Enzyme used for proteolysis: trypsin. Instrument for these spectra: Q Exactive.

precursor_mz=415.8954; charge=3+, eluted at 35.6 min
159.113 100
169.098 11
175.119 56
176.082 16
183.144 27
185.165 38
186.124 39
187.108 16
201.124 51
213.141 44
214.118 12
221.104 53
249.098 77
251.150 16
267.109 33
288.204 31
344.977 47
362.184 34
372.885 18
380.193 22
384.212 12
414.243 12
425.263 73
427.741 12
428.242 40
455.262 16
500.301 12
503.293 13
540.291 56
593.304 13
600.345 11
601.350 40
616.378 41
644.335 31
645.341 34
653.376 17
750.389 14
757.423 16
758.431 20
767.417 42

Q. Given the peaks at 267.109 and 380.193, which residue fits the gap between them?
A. For a gap of 113.084, the match is leucine or isoleucine (L/I), with residue mass 113.084.

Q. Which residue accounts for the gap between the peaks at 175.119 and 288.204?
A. Between the peaks lies a gap of 113.085, matching leucine or isoleucine (L/I), for which the residue mass is 113.084.

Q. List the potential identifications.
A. EHLVNLDHLR 0.99

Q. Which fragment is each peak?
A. 175.12 is y1; 249.10 is b2-H2O; 267.11 is b2; 288.20 is y2; 362.18 is b3-H2O; 372.89 is y9(3+); 380.19 is b3; 384.21 is y6(2+); 425.26 is y3; 540.29 is y4; 593.30 is b5; 653.38 is y5; 750.39 is y6-NH3; 767.42 is y6